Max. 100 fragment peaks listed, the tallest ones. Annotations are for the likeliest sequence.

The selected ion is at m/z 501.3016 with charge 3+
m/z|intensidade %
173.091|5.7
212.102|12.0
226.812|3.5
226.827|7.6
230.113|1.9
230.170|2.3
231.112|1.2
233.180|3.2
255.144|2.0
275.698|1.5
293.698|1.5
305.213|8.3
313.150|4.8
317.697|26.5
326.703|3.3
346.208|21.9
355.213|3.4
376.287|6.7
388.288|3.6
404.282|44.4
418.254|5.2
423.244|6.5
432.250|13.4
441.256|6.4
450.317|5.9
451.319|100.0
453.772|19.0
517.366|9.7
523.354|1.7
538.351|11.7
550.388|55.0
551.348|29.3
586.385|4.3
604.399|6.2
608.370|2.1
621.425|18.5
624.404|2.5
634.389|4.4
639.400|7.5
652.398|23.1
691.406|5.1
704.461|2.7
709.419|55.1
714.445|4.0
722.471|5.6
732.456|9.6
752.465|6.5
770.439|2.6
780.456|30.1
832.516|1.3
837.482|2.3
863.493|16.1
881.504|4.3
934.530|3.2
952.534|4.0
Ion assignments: y1 +K(+304.21) (451.319), y2 +S (538.351), y3 +T (639.400), y4 +M (770.439), b1 +(+304.21)-V (404.282), b2 +L (517.366), b3 +S (604.399), b4 +Q (732.456), b5 +M (863.493), b3-H2O (586.385), b4-H2O (714.445), a1 (376.287), a4 (704.461), tag ion (305.213)
Call: (+304.21)-VLSQMTSK(+304.21)
Reliability: firm, 99%
Competing matches: none in contention
Molecular formula: C53[13C]14H118N12[15N]4O19S | Calculated monoisotopic mass: 1500.8831 Da | Mass error: -0.1 ppm | Matched intensity: 36%
Looks chimeric with: (+304.21)-VFTGATAVK(+304.21) (3+), giving y2 (550.388), b2 (551.348), y3 (621.425), b3 (652.398), b4 (709.419), y4 (722.471), b5 (780.456), b6 (881.504)

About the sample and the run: Species of origin: Bdellovibrio bacteriovorus HD100. Recorded for this sample: strain: HD100 and K-12 MG1655; material: cell pellet; genotype: wild type; medium: Ca/HEPES buffer. The proteins underwent trypsin digestion. Instrument used: Orbitrap Fusion Lumos.